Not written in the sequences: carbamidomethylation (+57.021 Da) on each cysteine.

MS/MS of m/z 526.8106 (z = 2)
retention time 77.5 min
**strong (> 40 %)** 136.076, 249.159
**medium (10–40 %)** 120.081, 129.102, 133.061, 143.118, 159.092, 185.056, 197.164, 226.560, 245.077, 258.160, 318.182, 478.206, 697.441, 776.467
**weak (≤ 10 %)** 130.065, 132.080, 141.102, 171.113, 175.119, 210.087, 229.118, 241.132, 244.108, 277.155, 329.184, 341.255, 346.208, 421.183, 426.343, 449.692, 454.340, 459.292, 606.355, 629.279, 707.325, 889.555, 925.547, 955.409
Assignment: YLGLFLQAK
Est. probability: 0.99
Molecular formula: C52H81N11O12; Calculated monoisotopic mass: 1051.6066 Da; Mass error: +0.0 ppm; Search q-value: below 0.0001; Species: Fervidobacterium pennivorans; Termini: one end was not made by the enzyme; Residues the ladder does not order: G3-L4, Q7-K9
Peaks accounted for: 120.081 = imm(F), 129.102 = y1-H2O, 136.076 = imm(Y), 143.118 = internal-LG-CO, 171.113 = internal-LG, 249.159 = a2, 277.155 = b2, 318.182 = internal-GLF, 329.184 = y3-NH3, 346.208 = y3, 459.292 = y4, 606.355 = y5, 776.467 = y7, 889.555 = y8

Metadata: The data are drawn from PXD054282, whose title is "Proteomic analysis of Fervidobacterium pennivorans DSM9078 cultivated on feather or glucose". The sample was taken from Fervidobacterium pennivorans DSM 9078. Conditions of this sample: strain: DSM 9078; genome: CP003260. Protein digestion was performed with trypsin. Instrument for these spectra: Orbitrap Exploris 480.